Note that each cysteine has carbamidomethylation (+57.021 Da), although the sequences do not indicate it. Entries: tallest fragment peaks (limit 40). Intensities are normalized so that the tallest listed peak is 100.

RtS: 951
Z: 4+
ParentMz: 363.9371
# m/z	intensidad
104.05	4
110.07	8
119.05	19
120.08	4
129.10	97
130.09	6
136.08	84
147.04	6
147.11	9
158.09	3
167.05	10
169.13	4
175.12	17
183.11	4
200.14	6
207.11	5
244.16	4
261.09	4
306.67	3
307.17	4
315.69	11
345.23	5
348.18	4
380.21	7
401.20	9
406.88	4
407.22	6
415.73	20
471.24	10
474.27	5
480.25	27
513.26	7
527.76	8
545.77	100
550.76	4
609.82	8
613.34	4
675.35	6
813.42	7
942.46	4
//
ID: YAKMEAEREAVR (high)
Monoisotopic mass: 1451.7191 Da; Precursor mass error: +0.1 ppm
Peaks accounted for:
545.77  y9 2+
136.08  imm Y
480.25  y8 2+
415.73  y7 2+
175.12  y1
315.69  y5 2+
471.24  y8-H2O 2+
609.82  y10 2+
813.42  y7-NH3
380.21  y6 2+
200.14  internal AK
407.22  y7-NH3 2+
474.27  y4
345.23  y3
207.11  a2
942.46  y8-NH3
307.17  y5-NH3 2+
104.05  imm M
261.09  internal ME
406.88  y10 3+
613.34  y5-NH3
158.09  y1-NH3

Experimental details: Conditions of this sample: run type: standard. Peptide fragmentation: HCD. These are synthetic peptides, not a digest.